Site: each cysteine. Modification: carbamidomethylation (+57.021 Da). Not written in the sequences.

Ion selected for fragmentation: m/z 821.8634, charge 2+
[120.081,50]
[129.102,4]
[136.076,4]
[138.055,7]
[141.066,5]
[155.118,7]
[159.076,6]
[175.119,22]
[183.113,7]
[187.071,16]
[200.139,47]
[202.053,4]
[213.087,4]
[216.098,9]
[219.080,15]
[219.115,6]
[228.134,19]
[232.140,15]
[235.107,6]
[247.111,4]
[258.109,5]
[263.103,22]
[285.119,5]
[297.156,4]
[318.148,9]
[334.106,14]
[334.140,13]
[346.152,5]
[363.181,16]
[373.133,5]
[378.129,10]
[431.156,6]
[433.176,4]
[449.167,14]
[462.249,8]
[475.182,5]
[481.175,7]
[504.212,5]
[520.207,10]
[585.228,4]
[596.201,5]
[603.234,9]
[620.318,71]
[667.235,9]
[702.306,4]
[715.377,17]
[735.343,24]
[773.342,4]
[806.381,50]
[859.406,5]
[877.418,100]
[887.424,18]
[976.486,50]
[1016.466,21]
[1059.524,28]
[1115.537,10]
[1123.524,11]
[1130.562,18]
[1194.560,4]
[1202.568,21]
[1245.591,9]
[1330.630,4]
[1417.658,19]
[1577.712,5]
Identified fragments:
175.119 y1 +R
232.140 y2 +G
363.181 y3 +M
462.249 y4 +V
620.318 y6 +GT
735.343 y7 +D
806.381 y8 +A
877.418 y9 +A
976.486 y10 +V
1123.524 y11 +M(ox)
1194.560 y12 +A
187.071 b2 +AD
334.140 b3 +F
449.167 b4 +D
520.207 b5 +A
667.235 b6 +M(ox)
346.152 y3-NH3
859.406 y9-H2O
1059.524 y11-CH4SO
1130.562 y12-CH4SO
1245.591 y13-CH4SO
431.156 b4-H2O
702.306 b7-CH4SO
773.342 b8-CH4SO
159.076 a2
219.080 int(AM(ox))
219.115 int(M(ox)V-CO)
235.107 int(DF-CO)
247.111 int(M(ox)V)
258.109 int(AAD)
263.103 int(DF)
318.148 int(AM(ox)V)
334.106 int(DAM(ox))
378.129 int(DFD)
433.176 int(DAM(ox)V)
481.175 int(FDAM(ox))
120.081 imm(F)
Ranking:
#1 ADFDAM(ox)VAADGTVMGR (confidence 99%)
PTMs: oxidation on M6
Elemental formula: C67H107N19O25S2
Calculated mass: 1641.7127 Da
Share of listed intensity explained: 71%

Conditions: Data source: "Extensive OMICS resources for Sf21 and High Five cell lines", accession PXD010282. Organisms in this study: Spodoptera frugiperda and Trichoplusia ni. Sample details: strain: Sf21; material: cells; extract: tryptic peptides, high pH reversed-phase prefractionated; method: MaxQuant Andromeda peak list, HCD FTMS. Proteins were cut into peptides with trypsin. These are deconvoluted peaks, so an ion of higher charge, the precursor included, can appear at its 1+ m/z.